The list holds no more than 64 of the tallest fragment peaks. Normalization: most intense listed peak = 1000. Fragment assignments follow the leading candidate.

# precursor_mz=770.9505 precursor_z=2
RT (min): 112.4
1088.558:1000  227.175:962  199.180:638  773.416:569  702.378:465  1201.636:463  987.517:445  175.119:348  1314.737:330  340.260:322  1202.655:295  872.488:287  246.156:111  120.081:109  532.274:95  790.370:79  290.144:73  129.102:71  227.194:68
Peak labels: y1 +R 175.12 | y2 +D 290.14 | y4 +LE 532.27 | y6 +GI 702.38 | y7 +A 773.42 | y8 +V 872.49 | y9 +D 987.52 | y10 +T 1088.56 | y11 +L 1201.64 | y12 +L 1314.74 | b2 +LL 227.18 | b3 +L 340.26 | a2 199.18
Possible identities:
1. LLLLTDVAGILEDR (0.99)
PTMs: none | Calculated mass: 1539.8872 Da | Share of listed intensity explained: 89% | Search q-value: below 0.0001 | Species: Solanum lycopersicum | Order taken from the database: G9-I10, L11-E12

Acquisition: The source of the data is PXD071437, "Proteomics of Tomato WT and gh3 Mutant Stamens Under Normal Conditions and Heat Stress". The specimen is from Solanum lycopersicum. Conditions of this sample: strain: Micro-Tom; material: stamens from 10 mm floral buds. Digested with trypsin. Source instrument: Q Exactive.